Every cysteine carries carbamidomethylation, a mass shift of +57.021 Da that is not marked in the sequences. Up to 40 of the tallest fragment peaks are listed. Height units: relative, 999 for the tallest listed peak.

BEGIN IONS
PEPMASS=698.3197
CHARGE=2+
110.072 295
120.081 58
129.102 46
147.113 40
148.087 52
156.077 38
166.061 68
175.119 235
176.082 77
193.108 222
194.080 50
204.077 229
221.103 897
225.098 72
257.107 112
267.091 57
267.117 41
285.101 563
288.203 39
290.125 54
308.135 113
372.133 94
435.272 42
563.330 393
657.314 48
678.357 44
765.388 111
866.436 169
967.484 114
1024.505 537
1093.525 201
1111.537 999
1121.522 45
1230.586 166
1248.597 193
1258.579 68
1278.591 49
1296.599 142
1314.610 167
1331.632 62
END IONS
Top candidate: M[Oxidation]HSGTTSDQFLR
Certainty: 99%
Other candidates: -
Chemical formula: C57H90N18O21S | Monoisotopic mass: 1394.6249 Da | Precursor error: -0.0 ppm | Share of listed intensity explained: 79% | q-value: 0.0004 | Protein: 26S proteasome non-ATPase regulatory subunit 1 (LOC118267453, A0A2H1W0Q6) | Protein positions: 379-390 | Taxon: Spodoptera frugiperda | Neutral mass: 1394.625 Da | Peptide ends: one end was not made by the enzyme | Residues whose order the peaks leave open: none
Assigned peaks:
- 175.119: y1
- 288.203: y2
- 435.272: y3
- 563.330: y4
- 678.357: y5
- 765.388: y6
- 866.436: y7
- 967.484: y8
- 1024.505: y9
- 1111.537: y10
- 1248.597: y11
- 285.101: b2
- 372.133: b3
- 1093.525: y10-H2O
- 1230.586: y11-H2O
- 221.103: b2-CH4SO
- 267.091: b2-H2O
- 308.135: b3-CH4SO
- 257.107: a2
- 225.098: internal HS
- 110.072: immonium H
- 120.081: immonium F

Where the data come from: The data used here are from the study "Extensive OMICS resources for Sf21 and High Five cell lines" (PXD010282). Species in the dataset: Spodoptera frugiperda and Trichoplusia ni. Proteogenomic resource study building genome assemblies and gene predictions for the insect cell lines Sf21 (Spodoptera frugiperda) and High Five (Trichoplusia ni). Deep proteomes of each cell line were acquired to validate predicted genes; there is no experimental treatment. Sample conditions: strain: Sf21; material: cells; extract: tryptic peptides, high pH reversed-phase prefractionated; method: MaxQuant Andromeda peak list, HCD FTMS. Peptides were produced with trypsin as the protease. Processing: isotope clusters collapsed and converted to charge 1; other peaks left as measured.